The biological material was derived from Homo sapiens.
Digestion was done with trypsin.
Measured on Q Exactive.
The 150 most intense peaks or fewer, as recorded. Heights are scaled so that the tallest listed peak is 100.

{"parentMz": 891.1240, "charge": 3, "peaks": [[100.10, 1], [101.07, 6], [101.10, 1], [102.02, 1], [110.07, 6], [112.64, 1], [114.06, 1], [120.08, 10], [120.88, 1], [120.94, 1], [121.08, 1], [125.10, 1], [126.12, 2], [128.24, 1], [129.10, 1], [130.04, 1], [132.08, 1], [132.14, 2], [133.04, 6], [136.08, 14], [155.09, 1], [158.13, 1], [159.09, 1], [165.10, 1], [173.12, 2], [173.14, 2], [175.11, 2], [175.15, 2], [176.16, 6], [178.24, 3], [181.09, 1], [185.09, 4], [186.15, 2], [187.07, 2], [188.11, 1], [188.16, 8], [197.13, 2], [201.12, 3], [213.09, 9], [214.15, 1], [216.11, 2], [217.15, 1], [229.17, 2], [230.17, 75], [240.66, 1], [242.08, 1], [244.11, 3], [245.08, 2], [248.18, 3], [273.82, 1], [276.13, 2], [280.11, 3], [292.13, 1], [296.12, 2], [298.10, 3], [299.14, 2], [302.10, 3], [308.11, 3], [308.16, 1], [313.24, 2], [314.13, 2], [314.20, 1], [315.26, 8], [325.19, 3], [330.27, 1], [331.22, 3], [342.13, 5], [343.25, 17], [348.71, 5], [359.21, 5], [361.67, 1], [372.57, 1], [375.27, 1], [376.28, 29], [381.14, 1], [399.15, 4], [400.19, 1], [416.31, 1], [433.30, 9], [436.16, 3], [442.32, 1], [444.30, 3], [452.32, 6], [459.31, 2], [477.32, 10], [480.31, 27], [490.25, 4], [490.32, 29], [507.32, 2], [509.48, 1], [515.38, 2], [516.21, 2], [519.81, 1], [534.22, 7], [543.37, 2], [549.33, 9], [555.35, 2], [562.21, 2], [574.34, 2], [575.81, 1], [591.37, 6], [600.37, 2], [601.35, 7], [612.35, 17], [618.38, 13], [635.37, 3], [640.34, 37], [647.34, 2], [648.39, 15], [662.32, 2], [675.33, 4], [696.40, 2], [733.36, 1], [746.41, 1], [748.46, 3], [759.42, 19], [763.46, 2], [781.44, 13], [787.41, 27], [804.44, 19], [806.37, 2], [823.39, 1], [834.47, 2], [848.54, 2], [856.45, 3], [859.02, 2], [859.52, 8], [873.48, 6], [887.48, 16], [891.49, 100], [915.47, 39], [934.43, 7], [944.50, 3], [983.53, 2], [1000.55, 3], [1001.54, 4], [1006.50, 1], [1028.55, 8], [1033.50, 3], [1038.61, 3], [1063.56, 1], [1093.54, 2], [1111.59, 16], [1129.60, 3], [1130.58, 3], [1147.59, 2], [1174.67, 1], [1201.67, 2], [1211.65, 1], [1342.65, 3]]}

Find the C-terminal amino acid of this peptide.
It is lysine (K).

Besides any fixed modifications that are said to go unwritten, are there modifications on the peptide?
Reportable modification: yes; a TMT 6/10/11-plex tag on the N-terminus, carbamidomethylation on C3 and a TMT 6/10/11-plex tag on K19.

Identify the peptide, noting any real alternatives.
(tmt)-LHC(cam)FQLTVTPDEGYYQGGK(tmt)
Confidence in the match: secure, 99%

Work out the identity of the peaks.
101.07 -> Imm-Q, 110.07 -> Imm-H, 120.08 -> Imm-F, 126.12 -> tag reporter, 133.04 -> Imm-C(cam), 136.08 -> Imm-Y, 185.09 -> internal PD-CO, 187.07 -> internal EG, 201.12 -> internal TV, 213.09 -> internal PD, 217.15 -> y2++, 230.17 -> intact tag, 240.66 -> b2++, 245.08 -> internal DE, 276.13 -> internal FQ, 280.11 -> internal C(cam)F-CO, 292.13 -> internal YQ, 296.12 -> internal TPD-H2O, 298.10 -> internal HC(cam), 302.10 -> internal DEG, 308.11 -> internal C(cam)F, 314.13 -> internal TPD, 315.26 -> a1, 342.13 -> internal PDE, 343.25 -> b1, 376.28 -> y1, 399.15 -> internal PDEG, 433.30 -> y2, 436.16 -> internal C(cam)FQ, 452.32 -> a2, 480.31 -> b2, 490.32 -> y3, 562.21 -> internal PDEGY, 600.37 -> y4-H2O, 601.35 -> y4-NH3, 612.35 -> a3, 618.38 -> y4, 640.34 -> b3, 759.42 -> a4, 781.44 -> y5, 787.41 -> b4, 887.48 -> a5, 915.47 -> b5, 944.50 -> y6, 1000.55 -> a6, 1028.55 -> b6, 1111.59 -> b7-H2O, 1129.60 -> b7, 1211.65 -> b8-NH3, 1342.65 -> y10

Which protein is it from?
NEDD8-conjugating enzyme UBE2F (UBE2F, Q969M7), residues 62 to 80.

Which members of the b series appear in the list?
b1, b2, b3, b4, b5, b6 and b7.

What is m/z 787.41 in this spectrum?
The peak at m/z 787.41 is the ion b4, which here means the first 4 residues (LHCF), charge 1+.

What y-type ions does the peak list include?
y1, y2, y3, y4, y5, y6 and y10.